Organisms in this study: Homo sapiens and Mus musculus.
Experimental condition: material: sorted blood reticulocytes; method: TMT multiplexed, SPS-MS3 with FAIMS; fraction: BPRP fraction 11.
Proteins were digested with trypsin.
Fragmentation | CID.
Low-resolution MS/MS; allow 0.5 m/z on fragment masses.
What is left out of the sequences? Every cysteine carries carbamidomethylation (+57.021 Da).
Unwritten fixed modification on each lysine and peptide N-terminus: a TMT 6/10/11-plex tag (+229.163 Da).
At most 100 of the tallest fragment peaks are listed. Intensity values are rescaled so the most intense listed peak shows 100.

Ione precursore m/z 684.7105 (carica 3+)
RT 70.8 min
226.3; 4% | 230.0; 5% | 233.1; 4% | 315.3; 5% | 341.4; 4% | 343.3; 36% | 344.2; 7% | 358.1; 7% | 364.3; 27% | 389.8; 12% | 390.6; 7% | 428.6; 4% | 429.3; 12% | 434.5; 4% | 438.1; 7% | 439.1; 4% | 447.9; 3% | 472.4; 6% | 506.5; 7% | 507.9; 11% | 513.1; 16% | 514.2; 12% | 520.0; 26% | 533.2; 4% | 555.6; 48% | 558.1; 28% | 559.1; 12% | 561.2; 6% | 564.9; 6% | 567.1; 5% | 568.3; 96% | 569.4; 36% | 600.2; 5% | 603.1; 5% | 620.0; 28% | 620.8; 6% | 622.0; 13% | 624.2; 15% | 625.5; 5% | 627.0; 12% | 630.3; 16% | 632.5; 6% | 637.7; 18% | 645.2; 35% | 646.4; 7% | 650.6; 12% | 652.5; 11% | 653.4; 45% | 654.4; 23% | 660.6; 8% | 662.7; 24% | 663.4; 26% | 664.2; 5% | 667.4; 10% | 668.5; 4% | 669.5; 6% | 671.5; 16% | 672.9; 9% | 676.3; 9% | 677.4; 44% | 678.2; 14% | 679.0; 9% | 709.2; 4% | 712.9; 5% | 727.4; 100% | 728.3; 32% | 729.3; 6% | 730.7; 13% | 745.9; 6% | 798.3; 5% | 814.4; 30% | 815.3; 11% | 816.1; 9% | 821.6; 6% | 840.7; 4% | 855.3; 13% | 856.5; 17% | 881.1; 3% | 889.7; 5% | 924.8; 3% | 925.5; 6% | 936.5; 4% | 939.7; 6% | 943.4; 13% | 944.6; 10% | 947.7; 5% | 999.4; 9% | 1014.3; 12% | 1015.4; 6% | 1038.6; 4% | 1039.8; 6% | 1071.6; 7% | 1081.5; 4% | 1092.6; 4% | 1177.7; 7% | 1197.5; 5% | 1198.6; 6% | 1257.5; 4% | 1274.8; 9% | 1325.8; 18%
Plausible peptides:
#1 LPGALPPYAESPPCVVR (0.99)
Mods: only the fixed ones; Molecular formula: C91[13C]4H151N22[15N]O25S; Precursor error: +1.0 ppm; Protein match: Putative gag-pol protein (gag-pol, A0A346I7J8); Residues: 156-172; Taxon: Mus musculus; Observed mass: 2051.110 Da; Residues the ladder does not order: P2-A4, L5-P6, P13-V16
Labelled peaks: 630.3 y5; 727.4 y6; 364.3 y6^2; 814.4 y7; 943.4 y8; 472.4 y8^2; 507.9 y9^2; 1177.7 y10; 637.7 y11^2; 855.3 y16^2; 343.3 b1; 568.3 b4; 389.8 b6^2; 1038.6 b8; 520.0 b8^2; 555.6 b9^2; 620.0 b10^2; 1325.8 b11; 939.7 b16^2; 925.5 y8-H2O; 677.4 y12-H2O^2; 315.3 a1; 653.4 a5; 663.4 b5-H2O or b11^2; 569.4 b4 isotope; 728.3 y6 isotope; 815.3 y7 isotope